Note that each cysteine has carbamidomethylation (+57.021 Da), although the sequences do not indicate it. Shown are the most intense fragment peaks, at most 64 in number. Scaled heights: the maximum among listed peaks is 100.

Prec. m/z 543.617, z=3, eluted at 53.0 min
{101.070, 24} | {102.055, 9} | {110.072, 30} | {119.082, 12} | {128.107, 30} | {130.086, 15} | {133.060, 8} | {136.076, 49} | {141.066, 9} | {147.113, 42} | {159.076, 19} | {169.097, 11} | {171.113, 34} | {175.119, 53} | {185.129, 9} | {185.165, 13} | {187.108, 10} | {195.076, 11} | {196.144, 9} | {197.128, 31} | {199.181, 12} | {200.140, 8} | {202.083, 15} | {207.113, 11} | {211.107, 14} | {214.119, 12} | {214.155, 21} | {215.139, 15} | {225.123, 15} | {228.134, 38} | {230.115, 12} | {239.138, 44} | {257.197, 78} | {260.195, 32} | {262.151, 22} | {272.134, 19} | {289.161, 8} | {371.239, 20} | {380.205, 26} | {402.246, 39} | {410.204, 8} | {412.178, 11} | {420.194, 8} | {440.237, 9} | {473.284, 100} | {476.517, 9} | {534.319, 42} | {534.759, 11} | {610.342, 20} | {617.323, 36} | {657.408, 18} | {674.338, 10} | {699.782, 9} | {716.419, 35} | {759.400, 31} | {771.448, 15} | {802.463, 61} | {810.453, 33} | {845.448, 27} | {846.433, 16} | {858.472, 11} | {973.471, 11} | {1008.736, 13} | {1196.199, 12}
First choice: VQNDSLNSNLAAINR
Confidence: 99%
PTMs: none
Share of listed intensity explained: 24%
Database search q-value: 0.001
Neutral mass: 1627.829 Da
Residues whose order the peaks leave open: V1-Q2, N3-N7, L10-A11
Assigned peaks:
175.119 → y1
289.161 → y2
402.246 → y3
473.284 → y4
657.408 → y6
771.448 → y7
858.472 → y8
228.134 → b2
272.134 → y2-NH3
211.107 → b2-NH3
200.140 → a2
101.070 → imm. Q

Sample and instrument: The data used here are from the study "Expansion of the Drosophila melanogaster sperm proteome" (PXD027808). The specimen is from Drosophila melanogaster. Sperm in LDS buffer with reducing agent, 1D SDS-PAGE, in-gel trypsin digestion; nano C18 EASY-spray column, 120 min acetonitrile gradient; Q Exactive, data-dependent Top 20 MS/MS. Experimental condition: strain: w1118; material: sperm from seminal vesicles; time: 7 days old; medium: cornmeal medium. The digestion used trypsin. Acquired on Q Exactive.